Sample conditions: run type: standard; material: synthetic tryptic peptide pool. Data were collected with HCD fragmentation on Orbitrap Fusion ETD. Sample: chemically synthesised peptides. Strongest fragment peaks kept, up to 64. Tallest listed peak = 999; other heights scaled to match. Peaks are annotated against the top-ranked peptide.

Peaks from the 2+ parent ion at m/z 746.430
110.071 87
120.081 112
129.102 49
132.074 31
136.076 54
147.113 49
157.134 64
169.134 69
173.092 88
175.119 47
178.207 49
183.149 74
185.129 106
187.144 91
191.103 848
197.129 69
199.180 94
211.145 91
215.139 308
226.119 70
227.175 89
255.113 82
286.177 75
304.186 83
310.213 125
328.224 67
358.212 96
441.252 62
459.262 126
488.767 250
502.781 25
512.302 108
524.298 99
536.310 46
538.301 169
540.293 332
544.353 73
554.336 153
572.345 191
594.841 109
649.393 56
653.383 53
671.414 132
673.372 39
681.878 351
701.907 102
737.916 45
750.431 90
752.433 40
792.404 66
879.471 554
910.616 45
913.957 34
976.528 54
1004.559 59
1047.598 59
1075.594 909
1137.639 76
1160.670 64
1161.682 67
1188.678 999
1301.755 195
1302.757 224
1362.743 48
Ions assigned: {"191.103": "y(2)", "304.186": "y(3)", "185.129": "b(2)", "540.293": "b(5)", "750.431": "b(7)", "879.471": "b(8)", "976.528": "b(9)", "488.767": "b(9)^2", "1075.594": "b(10)", "538.301": "b(10)^2", "1188.678": "b(11)", "594.841": "b(11)^2", "1301.755": "b(12)", "701.907": "b(13)^2", "173.092": "y(2)-18", "286.177": "y(3)-18", "536.310": "y(10)-18^2", "157.134": "a(2)", "512.302": "a(5)", "1047.598": "a(10)", "1160.670": "a(11)", "737.916": "prec-17^2", "169.134": "internal PV-28", "183.149": "internal PI-28", "187.144": "internal IT-28", "197.129": "internal PV", "199.180": "internal LI-28", "211.145": "internal PI", "215.139": "internal IT", "227.175": "internal LI", "310.213": "internal PVL", "328.224": "internal LIT", "649.393": "internal PIEPVL", "110.071": "immonium H", "120.081": "immonium F", "1161.682": "a(11) iso1", "1302.757": "b(12) iso1"}
Best match: ALAFHPIEPVLITA (99%)
Mods: none; Chemical formula: C72H114N16O18; Calculated monoisotopic mass: 1490.8497 Da; Backbone bonds with an ion: 9 of 13; Peptide ends: one end was not made by the enzyme; Order taken from the database: A1-L2, A3-H5, P6-I7